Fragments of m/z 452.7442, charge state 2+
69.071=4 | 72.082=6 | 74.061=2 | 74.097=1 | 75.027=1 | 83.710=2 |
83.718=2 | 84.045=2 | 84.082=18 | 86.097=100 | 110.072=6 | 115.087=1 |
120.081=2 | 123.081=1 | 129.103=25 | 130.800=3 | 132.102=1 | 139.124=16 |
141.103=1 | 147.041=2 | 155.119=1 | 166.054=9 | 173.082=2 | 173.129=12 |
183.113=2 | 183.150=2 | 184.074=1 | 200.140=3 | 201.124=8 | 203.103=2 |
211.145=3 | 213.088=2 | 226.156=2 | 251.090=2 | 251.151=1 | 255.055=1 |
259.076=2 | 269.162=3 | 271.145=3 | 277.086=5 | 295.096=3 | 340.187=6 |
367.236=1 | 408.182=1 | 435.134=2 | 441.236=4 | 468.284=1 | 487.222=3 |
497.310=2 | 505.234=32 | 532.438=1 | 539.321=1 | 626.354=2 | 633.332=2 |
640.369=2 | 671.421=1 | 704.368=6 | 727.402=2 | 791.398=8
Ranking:
1. ISAKPLEM(ox), 99%
Elemental formula: C39H69N9O13S
Calculated mass: 903.4736 Da
Error: +0.3 ppm
Backbone bonds with an ion: 7 of 7
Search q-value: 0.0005
From protein: StAR-related lipid transfer protein 7, mitochondrial (STARD7, Q9NQZ5)
Position in protein: 336-343
Measured neutral mass: 903.474 Da
Ions assigned:
86.097: Imm-L/I
505.234: y4
84.082: Imm-K-NH3
173.129: a2
166.054: y1
791.398: y7
201.124: b2
704.368: y6
340.187: int(PLE)
277.086: y2-H2O
441.236: y4-CH4SO
487.222: y4-H2O
211.145: int(PL)
295.096: y2
200.140: int(AK)
727.402: y7-CH4SO
226.156: int(KP)
633.332: y5
84.045: Imm-E-H2O
183.113: b2-H2O
183.150: int(PL-CO)
497.310: b5
640.369: y6-CH4SO
468.284: int(KPLE)
408.182: y3

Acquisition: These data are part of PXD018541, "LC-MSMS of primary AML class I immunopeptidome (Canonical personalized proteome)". The sample under study is from Homo sapiens. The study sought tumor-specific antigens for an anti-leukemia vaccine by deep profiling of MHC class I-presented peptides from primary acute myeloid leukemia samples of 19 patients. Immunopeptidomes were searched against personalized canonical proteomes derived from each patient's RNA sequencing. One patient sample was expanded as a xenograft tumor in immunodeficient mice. Recorded for this sample: material: leukemic blasts; clinical group: acute myeloid leukemia; extract: MHC class I peptides. Take into account that no protease digestion was applied to these peptides. Instrument | Q Exactive HF.